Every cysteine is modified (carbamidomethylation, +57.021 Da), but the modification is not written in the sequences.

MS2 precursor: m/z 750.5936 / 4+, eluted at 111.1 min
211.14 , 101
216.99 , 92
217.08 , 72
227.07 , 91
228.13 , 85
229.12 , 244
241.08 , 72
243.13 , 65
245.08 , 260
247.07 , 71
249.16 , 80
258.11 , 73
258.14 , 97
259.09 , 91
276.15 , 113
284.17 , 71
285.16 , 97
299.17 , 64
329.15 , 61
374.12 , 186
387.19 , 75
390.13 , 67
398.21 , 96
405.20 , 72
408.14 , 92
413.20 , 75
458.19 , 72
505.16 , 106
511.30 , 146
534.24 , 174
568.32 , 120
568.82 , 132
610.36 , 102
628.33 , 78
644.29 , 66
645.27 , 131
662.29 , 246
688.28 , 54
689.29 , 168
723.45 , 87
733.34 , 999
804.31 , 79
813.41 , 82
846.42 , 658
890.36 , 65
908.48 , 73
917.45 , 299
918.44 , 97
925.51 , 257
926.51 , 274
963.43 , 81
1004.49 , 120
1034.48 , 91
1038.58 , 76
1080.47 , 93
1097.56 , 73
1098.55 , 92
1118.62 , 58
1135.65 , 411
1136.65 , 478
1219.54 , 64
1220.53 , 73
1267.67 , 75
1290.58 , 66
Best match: LDMDEEIAYIKEQMGDNSAIAQEEEK (90%)
Modifications: none | Molecular formula: C125H199N31O50S2 | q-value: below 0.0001 | Species: Streptococcus mutans | Observed mass: 2998.345 Da
Fragment matches: 733.34 = y_6 | 846.42 = y_7 | 917.45 = y_8 | 662.29 = y_5 | 229.12 = b_2 | 374.12 = int DEE | 534.24 = y_4 | 645.27 = y_5-NH3 | 1004.49 = y_9 | 276.15 = y_2 | 505.16 = int MDEE | 258.14 = y_2-H2O | 1080.47 = b_9 | 387.19 = y_3-H2O | 405.20 = y_3 | 458.19 = int AQEE | 644.29 = y_5-H2O | 1290.58 = y_12 | 329.15 = int AQE

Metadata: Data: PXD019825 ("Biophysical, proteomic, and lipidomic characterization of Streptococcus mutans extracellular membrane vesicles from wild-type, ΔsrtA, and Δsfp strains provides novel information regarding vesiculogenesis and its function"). Sample organism: Streptococcus mutans serotype C. Experimental condition: material: cytoplasmic membrane; medium: Terleckyj defined medium; genotype: srtA deletion. The digesting enzyme was trypsin. The instrument used was Q Exactive HF.